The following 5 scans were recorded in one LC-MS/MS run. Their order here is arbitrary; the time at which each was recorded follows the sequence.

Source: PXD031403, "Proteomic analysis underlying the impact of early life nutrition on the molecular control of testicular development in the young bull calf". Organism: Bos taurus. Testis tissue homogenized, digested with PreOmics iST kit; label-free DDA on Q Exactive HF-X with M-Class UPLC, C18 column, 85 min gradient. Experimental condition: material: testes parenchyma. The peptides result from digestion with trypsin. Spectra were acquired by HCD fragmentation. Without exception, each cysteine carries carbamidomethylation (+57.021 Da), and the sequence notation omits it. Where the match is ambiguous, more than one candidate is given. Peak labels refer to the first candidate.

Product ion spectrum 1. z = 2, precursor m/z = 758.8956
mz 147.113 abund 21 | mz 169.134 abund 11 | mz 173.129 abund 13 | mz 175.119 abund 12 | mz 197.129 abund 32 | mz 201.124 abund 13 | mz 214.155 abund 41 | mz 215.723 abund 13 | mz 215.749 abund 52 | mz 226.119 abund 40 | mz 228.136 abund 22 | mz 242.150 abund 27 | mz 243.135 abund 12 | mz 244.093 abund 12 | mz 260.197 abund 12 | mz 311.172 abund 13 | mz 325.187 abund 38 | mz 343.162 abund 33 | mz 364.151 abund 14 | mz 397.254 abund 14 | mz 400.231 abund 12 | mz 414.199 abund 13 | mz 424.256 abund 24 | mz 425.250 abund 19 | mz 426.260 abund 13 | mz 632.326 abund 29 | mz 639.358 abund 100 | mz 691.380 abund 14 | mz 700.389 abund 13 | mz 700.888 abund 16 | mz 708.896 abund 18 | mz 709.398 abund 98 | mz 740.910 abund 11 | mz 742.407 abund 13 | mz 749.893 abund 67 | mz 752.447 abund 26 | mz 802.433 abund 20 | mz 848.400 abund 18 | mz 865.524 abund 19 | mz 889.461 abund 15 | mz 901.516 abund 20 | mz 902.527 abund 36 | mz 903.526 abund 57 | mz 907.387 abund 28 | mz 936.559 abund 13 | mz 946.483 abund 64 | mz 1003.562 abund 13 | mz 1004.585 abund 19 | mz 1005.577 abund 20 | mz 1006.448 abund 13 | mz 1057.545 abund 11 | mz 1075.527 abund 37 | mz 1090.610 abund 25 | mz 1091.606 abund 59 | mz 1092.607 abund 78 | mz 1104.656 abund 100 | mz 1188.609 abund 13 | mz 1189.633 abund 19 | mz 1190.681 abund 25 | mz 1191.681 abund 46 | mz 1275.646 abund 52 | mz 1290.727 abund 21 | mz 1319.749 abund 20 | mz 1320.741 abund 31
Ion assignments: 147.113 (y(1) +K); 260.197 (y(2) +L); 632.326 (y(6)); 802.433 (y(8) +GL); 889.461 (y(9) +S); 946.483 (y(10) +G); 1075.527 (y(11) +E); 1188.609 (y(12) +L); 1275.646 (y(13) +S); 242.150 (b(2) +QL); 311.172 (b(3)-H2O); 424.256 (b(4)-H2O); 214.155 (a(2)); 749.893 (precursor-H2O 2+); 244.093 (internal-GGE)
Best match: QLSLEGSGLGGEELK
Reliability: 99%
Runners-up: none found
Further peaks fit a co-eluting peptide: VQDAPAALLPAAPAGR (2+, m/z 759.42): 175.119 (y(1)); 228.136 (b(2)); 343.162 (b(3)); 400.231 (y(4)); 414.199 (b(4)); 639.358 (y(7)); 865.524 (y(9)); 936.559 (y(10)); 1104.656 (y(12))
Retention time: 64.8 min

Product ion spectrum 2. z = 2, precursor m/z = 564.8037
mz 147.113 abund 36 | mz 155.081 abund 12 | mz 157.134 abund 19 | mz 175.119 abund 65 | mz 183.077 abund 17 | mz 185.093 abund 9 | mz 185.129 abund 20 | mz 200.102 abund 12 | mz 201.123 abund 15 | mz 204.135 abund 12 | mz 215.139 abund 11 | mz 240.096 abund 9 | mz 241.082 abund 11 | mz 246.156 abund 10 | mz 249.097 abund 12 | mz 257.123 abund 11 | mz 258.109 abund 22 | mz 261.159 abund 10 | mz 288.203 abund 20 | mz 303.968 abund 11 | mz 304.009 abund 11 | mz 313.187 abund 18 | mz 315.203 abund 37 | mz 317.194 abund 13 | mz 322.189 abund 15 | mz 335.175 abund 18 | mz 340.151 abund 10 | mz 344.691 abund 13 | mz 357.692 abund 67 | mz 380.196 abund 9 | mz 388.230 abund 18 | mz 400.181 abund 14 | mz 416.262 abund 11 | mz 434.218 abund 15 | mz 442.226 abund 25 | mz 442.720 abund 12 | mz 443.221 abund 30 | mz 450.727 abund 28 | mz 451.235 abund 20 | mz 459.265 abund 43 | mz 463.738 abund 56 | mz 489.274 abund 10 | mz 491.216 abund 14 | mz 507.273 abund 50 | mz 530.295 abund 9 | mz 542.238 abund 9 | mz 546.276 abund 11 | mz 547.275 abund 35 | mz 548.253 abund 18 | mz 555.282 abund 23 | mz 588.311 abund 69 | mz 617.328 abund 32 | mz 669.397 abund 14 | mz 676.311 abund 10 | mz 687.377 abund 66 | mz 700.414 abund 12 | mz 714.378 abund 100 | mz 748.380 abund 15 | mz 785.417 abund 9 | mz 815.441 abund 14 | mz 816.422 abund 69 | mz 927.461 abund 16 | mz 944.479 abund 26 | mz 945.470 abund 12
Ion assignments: 175.119 (y(1) +R); 246.156 (y(2) +A); 317.194 (y(3) +A); 388.230 (y(4) +A); 459.265 (y(5) +A); 588.311 (y(6) +E); 687.377 (y(7) +V); 816.422 (y(8) +E); 944.479 (y(9) +Q); 185.129 (b(2) +LA); 313.187 (b(3) +Q); 442.226 (b(4) +E); 927.461 (y(9)-NH3); 463.738 (y(9)-H2O 2+); 157.134 (a(2))
Best match: LAQEVEAAAAR
Reliability: 99%
Runners-up: none found
Retention time: 31.1 min

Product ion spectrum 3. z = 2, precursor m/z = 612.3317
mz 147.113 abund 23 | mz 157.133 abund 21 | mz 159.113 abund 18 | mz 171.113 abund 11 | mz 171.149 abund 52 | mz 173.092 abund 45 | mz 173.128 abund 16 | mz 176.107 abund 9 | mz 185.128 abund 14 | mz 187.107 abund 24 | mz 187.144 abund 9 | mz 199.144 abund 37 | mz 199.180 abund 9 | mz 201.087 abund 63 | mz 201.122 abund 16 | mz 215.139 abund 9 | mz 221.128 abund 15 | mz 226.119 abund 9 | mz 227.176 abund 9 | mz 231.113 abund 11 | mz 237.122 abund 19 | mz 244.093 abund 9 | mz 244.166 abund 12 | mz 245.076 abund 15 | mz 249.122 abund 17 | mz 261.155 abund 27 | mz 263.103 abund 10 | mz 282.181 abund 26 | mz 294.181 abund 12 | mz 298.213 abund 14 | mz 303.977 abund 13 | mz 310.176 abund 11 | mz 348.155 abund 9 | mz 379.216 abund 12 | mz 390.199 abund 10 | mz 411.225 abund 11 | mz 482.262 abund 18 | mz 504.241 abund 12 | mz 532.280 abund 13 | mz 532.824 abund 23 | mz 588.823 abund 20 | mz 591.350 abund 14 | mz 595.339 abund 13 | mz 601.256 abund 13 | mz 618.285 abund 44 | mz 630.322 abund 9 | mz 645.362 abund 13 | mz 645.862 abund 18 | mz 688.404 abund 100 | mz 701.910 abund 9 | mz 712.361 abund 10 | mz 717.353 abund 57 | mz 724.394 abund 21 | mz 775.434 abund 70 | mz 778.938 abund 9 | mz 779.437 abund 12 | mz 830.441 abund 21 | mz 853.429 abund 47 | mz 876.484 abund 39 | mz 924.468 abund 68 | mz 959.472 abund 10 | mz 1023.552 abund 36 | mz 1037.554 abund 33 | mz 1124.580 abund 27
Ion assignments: 147.113 (y(1) +K); 310.176 (y(2) +Y); 411.225 (y(3) +T); 482.262 (y(4) +A); 595.339 (y(5) +L); 724.394 (y(6) +E); 853.429 (y(7) +E); 924.468 (y(8) +A); 1037.554 (y(9) +L); 1124.580 (y(10) +S); 187.107 (b(2) +VS); 282.181 (b(3)-H2O); 159.113 (a(2))
Best match: VSLAEELATYK
Reliability: 99%
Runners-up: none found
Further peaks fit a co-eluting peptide: VVVAENFDEIVNNENK (3+, m/z 611.64): 199.144 (b(2)); 261.155 (y(2)); 298.213 (b(3)); 390.199 (y(3)); 504.241 (y(4)); 618.285 (y(5)); 717.353 (y(6)); 830.441 (y(7))
Retention time: 73.5 min

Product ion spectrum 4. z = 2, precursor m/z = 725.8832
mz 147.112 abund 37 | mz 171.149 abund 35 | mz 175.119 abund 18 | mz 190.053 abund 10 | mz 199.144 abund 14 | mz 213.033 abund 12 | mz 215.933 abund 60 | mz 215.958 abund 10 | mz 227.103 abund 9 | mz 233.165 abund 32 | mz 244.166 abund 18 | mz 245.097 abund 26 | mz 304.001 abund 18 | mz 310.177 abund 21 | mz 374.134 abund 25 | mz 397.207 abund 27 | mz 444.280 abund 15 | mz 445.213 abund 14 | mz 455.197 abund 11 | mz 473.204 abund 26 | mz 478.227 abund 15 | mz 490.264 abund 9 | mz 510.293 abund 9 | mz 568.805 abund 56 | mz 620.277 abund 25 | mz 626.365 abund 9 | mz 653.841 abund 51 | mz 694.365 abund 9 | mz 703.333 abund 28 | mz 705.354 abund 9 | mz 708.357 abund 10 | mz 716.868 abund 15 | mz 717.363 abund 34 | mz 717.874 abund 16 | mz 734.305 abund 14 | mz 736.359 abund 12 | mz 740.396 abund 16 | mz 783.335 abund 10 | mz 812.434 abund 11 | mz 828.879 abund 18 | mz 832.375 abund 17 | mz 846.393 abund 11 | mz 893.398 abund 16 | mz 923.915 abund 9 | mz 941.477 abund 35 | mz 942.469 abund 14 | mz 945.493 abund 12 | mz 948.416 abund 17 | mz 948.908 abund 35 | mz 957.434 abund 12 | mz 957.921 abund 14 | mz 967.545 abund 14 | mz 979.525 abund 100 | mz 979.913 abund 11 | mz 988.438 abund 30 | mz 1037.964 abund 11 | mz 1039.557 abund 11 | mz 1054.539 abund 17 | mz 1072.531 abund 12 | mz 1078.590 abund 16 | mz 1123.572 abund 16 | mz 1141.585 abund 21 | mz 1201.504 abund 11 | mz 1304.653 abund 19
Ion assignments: 147.112 (y(1) +K); 310.177 (y(2) +Y); 397.207 (y(3) +S); 510.293 (y(4) +I); 626.365 (b(5)); 812.434 (b(7) +GE); 941.477 (b(8) +E); 1054.539 (b(9) +I); 1141.585 (b(10) +S); 1304.653 (b(11) +Y); 1123.572 (b(10)-H2O); 716.868 (precursor-H2O 2+); 717.363 (precursor-NH3 2+)
Best match: RQVLEGEEISYK
Reliability: 99%
Runners-up: none found
Further peaks fit a co-eluting peptide: M(+15.99)PEVPAAPAADAAPK (2+, m/z 726.37): 244.166 (y(2)); 245.097 (b(2)); 473.204 (b(4)); 740.396 (y(8)); 979.525 (y(11)); 1078.590 (y(12))
Retention time: 40.1 min

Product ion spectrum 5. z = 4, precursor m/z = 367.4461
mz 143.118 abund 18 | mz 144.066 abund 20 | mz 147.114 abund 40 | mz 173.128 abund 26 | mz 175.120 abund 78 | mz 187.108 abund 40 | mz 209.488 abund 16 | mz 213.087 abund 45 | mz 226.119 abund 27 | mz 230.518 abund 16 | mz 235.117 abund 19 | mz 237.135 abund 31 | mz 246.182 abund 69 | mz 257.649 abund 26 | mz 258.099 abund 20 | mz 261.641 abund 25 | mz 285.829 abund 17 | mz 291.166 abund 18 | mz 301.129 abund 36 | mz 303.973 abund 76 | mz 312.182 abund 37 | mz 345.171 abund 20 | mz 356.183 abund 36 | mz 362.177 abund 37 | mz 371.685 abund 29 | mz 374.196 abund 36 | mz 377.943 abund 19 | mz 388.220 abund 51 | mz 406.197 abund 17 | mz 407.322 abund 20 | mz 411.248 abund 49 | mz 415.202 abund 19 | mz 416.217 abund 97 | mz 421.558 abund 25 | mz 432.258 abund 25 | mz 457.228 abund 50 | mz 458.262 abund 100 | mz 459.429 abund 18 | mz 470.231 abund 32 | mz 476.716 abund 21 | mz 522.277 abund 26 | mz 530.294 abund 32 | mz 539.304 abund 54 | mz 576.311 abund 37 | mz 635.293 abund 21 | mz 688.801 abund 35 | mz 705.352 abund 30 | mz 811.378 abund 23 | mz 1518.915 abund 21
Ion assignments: 175.120 (y(1) +R); 312.182 (y(2) +H); 411.248 (y(3) +V); 539.304 (y(4) +Q); 237.135 (b(2) +VH); 374.196 (b(3) +H); 371.685 (b(7) 2+); 415.202 (b(8) 2+ +S); 522.277 (y(4)-NH3); 261.641 (y(4)-NH3 2+); 356.183 (b(3)-H2O); 811.378 (b(8)-H2O); 406.197 (b(8)-H2O 2+)
Best match: VHHPAEASVQVHR
Reliability: 99%
Runners-up: none found
Retention time: 18.1 min